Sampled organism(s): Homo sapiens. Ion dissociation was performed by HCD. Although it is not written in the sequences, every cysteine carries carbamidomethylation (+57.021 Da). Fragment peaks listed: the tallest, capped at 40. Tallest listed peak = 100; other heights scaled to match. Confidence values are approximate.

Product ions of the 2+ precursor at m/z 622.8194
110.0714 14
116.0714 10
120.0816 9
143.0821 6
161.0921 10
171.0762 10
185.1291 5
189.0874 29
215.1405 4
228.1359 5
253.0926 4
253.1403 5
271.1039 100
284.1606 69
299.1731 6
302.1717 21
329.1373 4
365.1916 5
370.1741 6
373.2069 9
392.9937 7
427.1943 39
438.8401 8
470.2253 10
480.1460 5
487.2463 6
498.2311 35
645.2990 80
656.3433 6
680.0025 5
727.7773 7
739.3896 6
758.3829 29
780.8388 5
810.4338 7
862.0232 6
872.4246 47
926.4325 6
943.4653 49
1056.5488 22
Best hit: STLANIFAGVHD
Reliability: confident, 99%
Other contenders: -
Modified residues: none | Precursor mass error: +3.6 ppm | Share of listed intensity explained: 88% | Cleavages seen: 9 of 11 | Taxon: Homo sapiens | Neutral mass: 1243.624 Da | Order taken from the database: S1-T2, H11-D12
Peak identities: 271.10 is y2 +HD, 370.17 is y3 +V, 427.19 is y4 +G, 498.23 is y5 +A, 645.30 is y6 +F, 758.38 is y7 +I, 872.42 is y8 +N, 943.47 is y9 +A, 1056.55 is y10 +L, 189.09 is b2 +ST, 302.17 is b3 +L, 373.21 is b4 +A, 487.25 is b5 +N, 253.09 is y2-H2O, 926.43 is y9-NH3, 171.08 is b2-H2O, 284.16 is b3-H2O, 470.23 is b5-NH3, 161.09 is a2, 185.13 is internal LA, 215.14 is internal TL, 228.14 is internal NI, 299.17 is internal LAN, 365.19 is internal AGVH, 110.07 is H immonium, 120.08 is F immonium